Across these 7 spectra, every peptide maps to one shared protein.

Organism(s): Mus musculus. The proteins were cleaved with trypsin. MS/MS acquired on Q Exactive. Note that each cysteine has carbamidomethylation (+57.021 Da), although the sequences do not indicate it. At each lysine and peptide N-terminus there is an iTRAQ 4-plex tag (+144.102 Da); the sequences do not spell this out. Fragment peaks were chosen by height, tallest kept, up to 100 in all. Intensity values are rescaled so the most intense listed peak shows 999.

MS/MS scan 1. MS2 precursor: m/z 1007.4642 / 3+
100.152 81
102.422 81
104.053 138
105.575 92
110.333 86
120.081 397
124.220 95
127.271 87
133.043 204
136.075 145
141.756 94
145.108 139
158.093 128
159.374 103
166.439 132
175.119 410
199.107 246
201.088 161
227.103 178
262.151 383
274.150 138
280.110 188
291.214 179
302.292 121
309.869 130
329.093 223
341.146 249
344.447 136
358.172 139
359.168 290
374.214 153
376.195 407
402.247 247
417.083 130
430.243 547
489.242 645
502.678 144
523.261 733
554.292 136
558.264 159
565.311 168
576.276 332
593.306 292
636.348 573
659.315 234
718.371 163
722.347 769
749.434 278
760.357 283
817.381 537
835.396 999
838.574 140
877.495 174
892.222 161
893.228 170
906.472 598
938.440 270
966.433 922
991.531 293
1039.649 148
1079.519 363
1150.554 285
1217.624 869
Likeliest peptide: TQDSTTGMLAEGCFCPENQLLFNSR
ID confidence: 99%
Assigned peaks: 175.12 is y1; 262.15 is y2; 376.20 is y3; 523.26 is y4; 636.35 is y5; 749.43 is y6; 877.50 is y7; 991.53 is y8; 1217.62 is y10; 374.21 is b2; 489.24 is b3; 576.28 is b4; 835.40 is b7; 966.43 is b8; 1079.52 is b9; 1150.55 is b10; 158.09 is y1-NH3; 359.17 is y3-NH3; 430.24 is y7-H2O²⁺; 558.26 is b4-H2O; 659.32 is b5-H2O; 760.36 is b6-H2O; 817.38 is b7-H2O; 938.44 is a8; 199.11 is internal PE-CO; 201.09 is internal AE; 227.10 is internal PE; 341.15 is internal PEN; 104.05 is imm(M); 120.08 is imm(F); 133.04 is imm(C(cam)); 145.11 is whole tag

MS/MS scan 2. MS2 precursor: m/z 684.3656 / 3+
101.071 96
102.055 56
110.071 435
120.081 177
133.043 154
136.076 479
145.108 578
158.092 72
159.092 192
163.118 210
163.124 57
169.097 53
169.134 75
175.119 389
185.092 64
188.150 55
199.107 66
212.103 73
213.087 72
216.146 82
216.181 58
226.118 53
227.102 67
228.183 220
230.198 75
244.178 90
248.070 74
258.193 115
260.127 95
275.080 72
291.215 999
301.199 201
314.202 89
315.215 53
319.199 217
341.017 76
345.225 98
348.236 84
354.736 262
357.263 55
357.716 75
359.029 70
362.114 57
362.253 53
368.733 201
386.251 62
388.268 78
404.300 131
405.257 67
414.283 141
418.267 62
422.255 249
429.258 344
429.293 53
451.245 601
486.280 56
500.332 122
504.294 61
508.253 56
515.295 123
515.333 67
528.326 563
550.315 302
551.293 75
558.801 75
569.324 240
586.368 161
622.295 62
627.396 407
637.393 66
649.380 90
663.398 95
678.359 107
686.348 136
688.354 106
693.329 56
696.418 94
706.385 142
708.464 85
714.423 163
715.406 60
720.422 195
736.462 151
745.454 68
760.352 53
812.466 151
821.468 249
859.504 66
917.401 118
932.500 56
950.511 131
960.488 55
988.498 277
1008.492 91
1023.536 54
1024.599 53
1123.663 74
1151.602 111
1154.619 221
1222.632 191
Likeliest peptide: VGQVVSCNLETGLVCK
ID confidence: 99%
Assigned peaks: 291.22 is y1; 451.25 is y2; 550.32 is y3; 663.40 is y4; 720.42 is y5; 821.47 is y6; 950.51 is y7; 244.18 is b1; 301.20 is b2; 429.26 is b3; 528.33 is b4; 627.40 is b5; 714.42 is b6; 988.50 is b8; 932.50 is y7-H2O; 696.42 is b6-H2O; 216.18 is a1; 500.33 is a4; 678.36 is precursor-H2O³⁺; 362.11 is internal SCN; 101.07 is imm(Q); 102.06 is imm(E); 133.04 is imm(C(cam)); 145.11 is whole tag

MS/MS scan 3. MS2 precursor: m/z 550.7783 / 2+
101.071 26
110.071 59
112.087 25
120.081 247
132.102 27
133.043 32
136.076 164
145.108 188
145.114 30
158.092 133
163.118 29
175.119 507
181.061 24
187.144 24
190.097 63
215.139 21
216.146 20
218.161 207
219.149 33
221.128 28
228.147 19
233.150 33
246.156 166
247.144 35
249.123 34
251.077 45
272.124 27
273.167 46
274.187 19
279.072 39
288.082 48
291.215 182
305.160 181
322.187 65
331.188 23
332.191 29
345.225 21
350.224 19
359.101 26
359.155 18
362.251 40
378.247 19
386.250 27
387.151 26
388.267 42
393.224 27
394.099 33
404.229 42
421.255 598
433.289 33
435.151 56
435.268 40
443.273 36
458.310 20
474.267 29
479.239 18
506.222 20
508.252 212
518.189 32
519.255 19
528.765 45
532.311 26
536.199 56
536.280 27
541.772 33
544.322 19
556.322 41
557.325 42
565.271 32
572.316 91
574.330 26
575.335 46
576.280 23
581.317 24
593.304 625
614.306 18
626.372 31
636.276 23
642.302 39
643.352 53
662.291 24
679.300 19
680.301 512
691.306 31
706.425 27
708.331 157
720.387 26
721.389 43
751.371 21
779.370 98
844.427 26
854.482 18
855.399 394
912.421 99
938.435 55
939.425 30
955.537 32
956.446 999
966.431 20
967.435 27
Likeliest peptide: TFDGDVFR
ID confidence: 99%
Assigned peaks: 175.12 is y1; 322.19 is y2; 421.26 is y3; 536.28 is y4; 593.30 is y5; 708.33 is y6; 855.40 is y7; 246.16 is b1; 393.22 is b2; 508.25 is b3; 565.27 is b4; 680.30 is b5; 779.37 is b6; 158.09 is y1-NH3; 305.16 is y2-NH3; 404.23 is y3-NH3; 519.26 is y4-NH3; 576.28 is y5-NH3; 691.31 is y6-NH3; 662.29 is b5-H2O; 218.16 is a1; 751.37 is a6; 541.77 is precursor-H2O²⁺; 219.15 is internal VF-CO; 247.14 is internal VF; 272.12 is internal GDV; 288.08 is internal DGD; 387.15 is internal DGDV; 435.15 is internal FDGD; 112.09 is imm(R-NH3); 120.08 is imm(F); 145.11 is whole tag

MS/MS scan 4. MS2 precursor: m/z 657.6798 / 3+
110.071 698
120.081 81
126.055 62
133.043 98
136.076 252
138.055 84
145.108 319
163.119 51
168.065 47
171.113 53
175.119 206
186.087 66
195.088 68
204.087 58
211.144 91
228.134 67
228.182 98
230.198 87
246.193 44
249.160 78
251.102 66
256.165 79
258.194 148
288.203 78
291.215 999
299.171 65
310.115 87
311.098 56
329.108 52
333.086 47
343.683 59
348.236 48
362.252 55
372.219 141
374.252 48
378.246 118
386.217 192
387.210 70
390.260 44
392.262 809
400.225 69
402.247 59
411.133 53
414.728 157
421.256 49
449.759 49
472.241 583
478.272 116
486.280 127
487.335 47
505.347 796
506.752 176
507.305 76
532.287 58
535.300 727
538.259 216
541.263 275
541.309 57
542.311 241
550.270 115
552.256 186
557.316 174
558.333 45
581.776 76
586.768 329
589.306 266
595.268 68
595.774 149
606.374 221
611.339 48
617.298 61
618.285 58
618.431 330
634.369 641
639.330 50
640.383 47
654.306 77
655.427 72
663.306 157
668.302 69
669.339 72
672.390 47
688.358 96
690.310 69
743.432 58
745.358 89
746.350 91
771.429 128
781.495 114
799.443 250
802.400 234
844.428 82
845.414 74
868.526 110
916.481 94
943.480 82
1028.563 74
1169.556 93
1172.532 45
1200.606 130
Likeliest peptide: LYNVHGDCSYILTK
ID confidence: 99%
Assigned peaks: 291.22 is y1; 392.26 is y2; 505.35 is y3; 618.43 is y4; 781.50 is y5; 868.53 is y6; 1028.56 is y7; 1200.61 is y9; 669.34 is y10²⁺; 258.19 is b1; 421.26 is b2; 535.30 is b3; 634.37 is b4; 771.43 is b5; 386.22 is b5²⁺; 414.73 is b6²⁺; 943.48 is b7; 472.24 is b7²⁺; 552.26 is b8²⁺; 595.77 is b9²⁺; 374.25 is y2-H2O; 487.34 is y3-H2O; 1172.53 is b9-H2O; 586.77 is b9-H2O²⁺; 668.30 is b10-H2O²⁺; 230.20 is a1; 507.31 is a3; 606.37 is a4; 743.43 is a5; 195.09 is internal HG; 251.10 is internal SY; 310.12 is internal HGD; 333.09 is internal GDC; 411.13 is internal CSY; 110.07 is imm(H); 133.04 is imm(C(cam)); 136.08 is imm(Y); 145.11 is whole tag

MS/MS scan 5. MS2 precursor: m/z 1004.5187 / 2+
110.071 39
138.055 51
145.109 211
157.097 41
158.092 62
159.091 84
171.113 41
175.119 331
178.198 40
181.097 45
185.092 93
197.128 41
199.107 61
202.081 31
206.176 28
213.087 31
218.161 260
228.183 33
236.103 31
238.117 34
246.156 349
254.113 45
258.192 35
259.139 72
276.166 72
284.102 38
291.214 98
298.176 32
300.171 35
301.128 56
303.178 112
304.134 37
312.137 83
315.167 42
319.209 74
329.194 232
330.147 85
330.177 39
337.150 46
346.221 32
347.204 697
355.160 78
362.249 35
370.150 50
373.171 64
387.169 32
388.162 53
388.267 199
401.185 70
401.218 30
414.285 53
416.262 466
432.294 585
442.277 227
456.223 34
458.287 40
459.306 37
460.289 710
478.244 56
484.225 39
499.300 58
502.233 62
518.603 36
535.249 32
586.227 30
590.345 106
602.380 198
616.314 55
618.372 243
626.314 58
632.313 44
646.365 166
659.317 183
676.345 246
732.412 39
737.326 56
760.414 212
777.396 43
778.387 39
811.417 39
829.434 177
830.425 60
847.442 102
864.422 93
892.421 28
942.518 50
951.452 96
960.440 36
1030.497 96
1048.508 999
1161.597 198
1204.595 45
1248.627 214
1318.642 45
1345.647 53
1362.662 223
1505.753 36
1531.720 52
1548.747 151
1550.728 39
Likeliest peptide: TTLWNSLPSSTPTMATR
ID confidence: 98%
Assigned peaks: 175.12 is y1; 276.17 is y2; 478.24 is y4; 676.35 is y6; 777.40 is y7; 864.42 is y8; 951.45 is y9; 1048.51 is y10; 1161.60 is y11; 1248.63 is y12; 1362.66 is y13; 1548.75 is y14; 246.16 is b1; 347.20 is b2; 460.29 is b3; 646.37 is b4; 760.41 is b5; 847.44 is b6; 158.09 is y1-NH3; 259.14 is y2-NH3; 330.18 is y3-NH3; 659.32 is y6-NH3; 1030.50 is y10-H2O; 1345.65 is y13-NH3; 1531.72 is y14-NH3; 329.19 is b2-H2O; 442.28 is b3-H2O; 829.43 is b6-H2O; 830.43 is b6-NH3; 942.52 is b7-H2O; 218.16 is a1; 319.21 is a2; 432.29 is a3; 618.37 is a4; 732.41 is a5; 157.10 is internal PS-CO; 171.11 is internal TP-CO; 181.10 is internal TP-H2O; 185.09 is internal PS; 199.11 is internal TP; 202.08 is internal NS; 298.18 is internal SLP; 300.17 is internal LW; 301.13 is internal WN; 304.13 is internal TMA; 312.14 is internal PTM-H2O; 315.17 is internal NSL; 330.15 is internal PTM; 370.15 is internal WNS-H2O; 373.17 is internal PSST; 388.16 is internal WNS; 401.19 is internal PTMA; 401.22 is internal TLW; 502.23 is internal PTMAT; 159.09 is imm(W); 145.11 is whole tag

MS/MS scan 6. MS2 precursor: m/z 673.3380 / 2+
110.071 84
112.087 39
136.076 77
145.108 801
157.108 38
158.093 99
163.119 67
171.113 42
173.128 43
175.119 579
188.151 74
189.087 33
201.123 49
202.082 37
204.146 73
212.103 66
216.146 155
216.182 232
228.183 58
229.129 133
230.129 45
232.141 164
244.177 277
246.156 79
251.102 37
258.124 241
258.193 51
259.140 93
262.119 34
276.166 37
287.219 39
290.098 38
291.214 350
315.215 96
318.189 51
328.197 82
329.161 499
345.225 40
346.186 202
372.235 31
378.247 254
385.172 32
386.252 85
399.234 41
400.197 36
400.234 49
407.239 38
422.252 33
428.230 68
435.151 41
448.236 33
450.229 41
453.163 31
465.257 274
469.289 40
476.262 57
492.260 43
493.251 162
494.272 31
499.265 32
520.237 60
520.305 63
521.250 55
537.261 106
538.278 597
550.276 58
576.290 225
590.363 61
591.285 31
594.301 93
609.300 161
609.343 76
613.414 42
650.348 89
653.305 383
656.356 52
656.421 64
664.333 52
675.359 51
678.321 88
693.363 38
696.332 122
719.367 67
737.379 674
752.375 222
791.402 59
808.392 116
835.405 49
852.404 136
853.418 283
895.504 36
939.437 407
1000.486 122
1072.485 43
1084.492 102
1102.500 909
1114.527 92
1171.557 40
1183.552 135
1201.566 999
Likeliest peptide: VYSDSISSSTR
ID confidence: 99%
Assigned peaks: 175.12 is y1; 276.17 is y2; 450.23 is y4; 537.26 is y5; 650.35 is y6; 737.38 is y7; 852.40 is y8; 939.44 is y9; 1102.50 is y10; 244.18 is b1; 407.24 is b2; 494.27 is b3; 609.30 is b4; 696.33 is b5; 1171.56 is b10; 157.11 is y1-H2O; 158.09 is y1-NH3; 259.14 is y2-NH3; 520.24 is y5-NH3; 719.37 is y7-H2O; 1084.49 is y10-H2O; 476.26 is b3-H2O; 591.29 is b4-H2O; 678.32 is b5-H2O; 791.40 is b6-H2O; 216.18 is a1; 664.33 is precursor-H2O²⁺; 290.10 is internal SDS; 453.16 is internal YSDS; 112.09 is imm(R-NH3); 136.08 is imm(Y); 145.11 is whole tag

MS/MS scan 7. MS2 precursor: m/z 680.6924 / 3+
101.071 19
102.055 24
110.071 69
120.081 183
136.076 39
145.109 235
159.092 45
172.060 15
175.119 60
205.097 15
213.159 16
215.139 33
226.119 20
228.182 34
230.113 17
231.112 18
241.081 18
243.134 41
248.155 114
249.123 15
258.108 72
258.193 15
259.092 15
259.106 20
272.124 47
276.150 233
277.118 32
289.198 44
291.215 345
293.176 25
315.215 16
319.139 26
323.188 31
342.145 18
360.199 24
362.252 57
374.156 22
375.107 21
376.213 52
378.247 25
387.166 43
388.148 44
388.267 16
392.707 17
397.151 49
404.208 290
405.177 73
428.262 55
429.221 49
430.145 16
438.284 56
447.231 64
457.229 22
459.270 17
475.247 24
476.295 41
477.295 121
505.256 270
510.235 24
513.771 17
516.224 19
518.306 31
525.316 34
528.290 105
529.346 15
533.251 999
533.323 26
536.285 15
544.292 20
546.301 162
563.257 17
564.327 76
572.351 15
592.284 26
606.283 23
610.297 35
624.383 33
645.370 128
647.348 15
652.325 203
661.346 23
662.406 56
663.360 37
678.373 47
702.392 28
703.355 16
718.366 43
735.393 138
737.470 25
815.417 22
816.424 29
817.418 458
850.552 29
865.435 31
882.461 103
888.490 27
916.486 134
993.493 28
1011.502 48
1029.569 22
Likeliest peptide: SQSVVGDVLEFGNSWK
ID confidence: 99%
Assigned peaks: 291.22 is y1; 477.30 is y2; 564.33 is y3; 678.37 is y4; 735.39 is y5; 882.46 is y6; 1011.50 is y7; 360.20 is b2; 447.23 is b3; 546.30 is b4; 645.37 is b5; 702.39 is b6; 817.42 is b7; 916.49 is b8; 1029.57 is b9; 661.35 is y4-NH3; 718.37 is y5-NH3; 865.44 is y6-NH3; 993.49 is y7-H2O; 429.22 is b3-H2O; 528.29 is b4-H2O; 518.31 is a4; 888.49 is a8; 259.11 is internal GNS; 272.12 is internal VGD; 319.14 is internal FGN; 457.23 is internal DVLE; 101.07 is imm(Q); 102.06 is imm(E); 120.08 is imm(F); 159.09 is imm(W); 145.11 is whole tag

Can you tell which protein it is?
Mucin-2 (Muc5b, E9Q5I3).